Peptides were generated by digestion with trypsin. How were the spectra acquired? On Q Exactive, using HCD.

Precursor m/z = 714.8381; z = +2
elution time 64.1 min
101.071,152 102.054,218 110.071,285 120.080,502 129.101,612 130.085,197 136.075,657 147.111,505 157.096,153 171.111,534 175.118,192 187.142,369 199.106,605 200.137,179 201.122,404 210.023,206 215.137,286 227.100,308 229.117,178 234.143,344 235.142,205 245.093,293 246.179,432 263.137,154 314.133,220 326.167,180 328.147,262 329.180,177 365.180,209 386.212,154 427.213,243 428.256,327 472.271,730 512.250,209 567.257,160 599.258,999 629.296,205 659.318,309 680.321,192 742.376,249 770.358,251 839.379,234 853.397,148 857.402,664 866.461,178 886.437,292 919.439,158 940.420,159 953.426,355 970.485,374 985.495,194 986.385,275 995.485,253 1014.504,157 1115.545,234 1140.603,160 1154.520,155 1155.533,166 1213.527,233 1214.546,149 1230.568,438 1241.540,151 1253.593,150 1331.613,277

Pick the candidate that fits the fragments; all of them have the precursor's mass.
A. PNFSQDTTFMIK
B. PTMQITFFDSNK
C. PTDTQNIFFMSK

PTDTQNIFFMSK, listed as C. Matched b and y ions: 2 for A, 4 for B and 13 for C.

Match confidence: very high, 99%
Peak identities: {"y(1)": 147.111, "y(2)": 234.143, "y(3)": 365.180, "y(4)": 512.250, "y(5)": 659.318, "y(7)": 886.437, "y(8)": 1014.504, "y(9)": 1115.545, "y(10)": 1230.568, "y(11)": 1331.613, "b(2)": 199.106, "b(3)": 314.133, "b(7)": 770.358, "y(1)-H2O": 129.101, "y(1)-NH3": 130.085, "y(10)-NH3": 1213.527, "a(2)": 171.111, "imm. Q": 101.071, "imm. F": 120.080}